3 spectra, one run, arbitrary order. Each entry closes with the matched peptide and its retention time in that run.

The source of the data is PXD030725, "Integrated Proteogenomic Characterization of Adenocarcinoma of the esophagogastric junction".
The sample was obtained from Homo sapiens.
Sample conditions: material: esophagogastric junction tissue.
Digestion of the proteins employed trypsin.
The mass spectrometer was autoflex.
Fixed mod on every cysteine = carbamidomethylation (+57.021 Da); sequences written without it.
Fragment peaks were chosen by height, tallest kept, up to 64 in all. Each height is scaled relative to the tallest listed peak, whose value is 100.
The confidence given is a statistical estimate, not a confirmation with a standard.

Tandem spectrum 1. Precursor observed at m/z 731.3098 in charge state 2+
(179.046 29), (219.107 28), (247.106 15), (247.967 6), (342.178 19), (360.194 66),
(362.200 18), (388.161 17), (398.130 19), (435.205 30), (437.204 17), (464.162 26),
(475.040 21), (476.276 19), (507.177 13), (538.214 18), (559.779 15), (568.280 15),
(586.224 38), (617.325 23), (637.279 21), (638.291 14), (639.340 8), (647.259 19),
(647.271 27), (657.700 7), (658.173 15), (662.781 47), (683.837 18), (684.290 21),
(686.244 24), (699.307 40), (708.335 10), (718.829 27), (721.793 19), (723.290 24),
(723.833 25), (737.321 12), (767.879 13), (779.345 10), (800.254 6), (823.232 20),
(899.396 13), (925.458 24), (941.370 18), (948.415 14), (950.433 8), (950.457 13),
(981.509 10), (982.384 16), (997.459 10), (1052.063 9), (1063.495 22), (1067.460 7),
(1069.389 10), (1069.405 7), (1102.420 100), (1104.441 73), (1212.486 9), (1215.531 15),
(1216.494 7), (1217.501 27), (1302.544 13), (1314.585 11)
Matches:
  M[Oxidation]VIYCDQTCQK (98%)
Assigned peaks:
m/z 435.205: y3
m/z 779.345: y6
m/z 1102.420: y8
m/z 1215.531: y9
m/z 1314.585: y10
m/z 360.194: b3
m/z 647.271: y5-NH3
m/z 342.178: b3-H2O
tR = 14.8 min

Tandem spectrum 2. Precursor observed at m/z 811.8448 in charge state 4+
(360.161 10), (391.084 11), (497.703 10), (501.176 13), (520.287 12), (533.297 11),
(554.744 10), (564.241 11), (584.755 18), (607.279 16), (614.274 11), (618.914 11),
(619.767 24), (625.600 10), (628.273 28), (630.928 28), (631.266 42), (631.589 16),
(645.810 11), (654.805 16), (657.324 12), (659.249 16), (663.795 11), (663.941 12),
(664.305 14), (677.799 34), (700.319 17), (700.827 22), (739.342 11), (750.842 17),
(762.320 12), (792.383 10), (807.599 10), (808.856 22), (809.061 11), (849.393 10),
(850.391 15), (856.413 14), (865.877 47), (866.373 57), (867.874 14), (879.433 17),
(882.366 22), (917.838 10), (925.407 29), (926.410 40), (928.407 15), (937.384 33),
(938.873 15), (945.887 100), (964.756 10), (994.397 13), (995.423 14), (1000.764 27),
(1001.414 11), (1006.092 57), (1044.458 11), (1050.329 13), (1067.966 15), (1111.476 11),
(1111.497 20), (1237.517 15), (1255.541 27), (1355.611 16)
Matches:
  VEMLEHGEWGSVCDDTWDLEDAHVVCR (99%)
Assigned peaks:
m/z 533.297: y4
m/z 856.413: y7
m/z 607.279: y10²⁺
m/z 700.319: y11²⁺
m/z 750.842: y12²⁺
m/z 865.877: y14²⁺
m/z 945.887: y15²⁺
m/z 630.928: y15³⁺
m/z 995.423: y16²⁺
m/z 663.941: y16³⁺
m/z 1006.092: y25³⁺
m/z 360.161: b3
m/z 739.342: b6
m/z 925.407: b8
m/z 1111.497: b9
m/z 584.755: b10²⁺
m/z 1255.541: b11
m/z 628.273: b11²⁺
m/z 677.799: b12²⁺
m/z 937.384: y15-NH3²⁺
m/z 1237.517: b11-H2O
m/z 807.599: p-NH3⁴⁺
m/z 631.266: y15³⁺ iso1
m/z 700.827: y11²⁺ iso1
m/z 866.373: y14²⁺ iso1
tR = 61.8 min

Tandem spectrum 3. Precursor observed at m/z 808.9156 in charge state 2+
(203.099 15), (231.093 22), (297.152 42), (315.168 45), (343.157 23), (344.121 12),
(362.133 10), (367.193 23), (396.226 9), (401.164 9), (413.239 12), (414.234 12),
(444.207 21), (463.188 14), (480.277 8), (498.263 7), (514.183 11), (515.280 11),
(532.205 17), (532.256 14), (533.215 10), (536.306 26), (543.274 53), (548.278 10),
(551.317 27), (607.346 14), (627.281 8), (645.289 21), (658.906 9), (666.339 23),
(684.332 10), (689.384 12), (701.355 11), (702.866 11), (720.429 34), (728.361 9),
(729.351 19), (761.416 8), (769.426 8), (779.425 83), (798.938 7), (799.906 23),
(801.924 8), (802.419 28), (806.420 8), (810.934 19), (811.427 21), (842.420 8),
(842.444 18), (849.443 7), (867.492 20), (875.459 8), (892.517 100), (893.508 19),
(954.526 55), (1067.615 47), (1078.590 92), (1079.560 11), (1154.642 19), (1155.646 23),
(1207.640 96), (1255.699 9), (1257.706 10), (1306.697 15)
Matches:
  TEMTSLSFLAFLEK (99%)
Assigned peaks:
m/z 536.306: y4
m/z 607.346: y5
m/z 720.429: y6
m/z 867.492: y7
m/z 954.526: y8
m/z 1067.615: y9
m/z 1154.642: y10
m/z 1255.699: y11
m/z 231.093: b2
m/z 362.133: b3
m/z 463.188: b4
m/z 344.121: b3-H2O
m/z 532.205: b5-H2O
m/z 645.289: b6-H2O
m/z 203.099: a2
m/z 799.906: p-H2O²⁺
m/z 1155.646: y10 iso1
tR = 84.8 min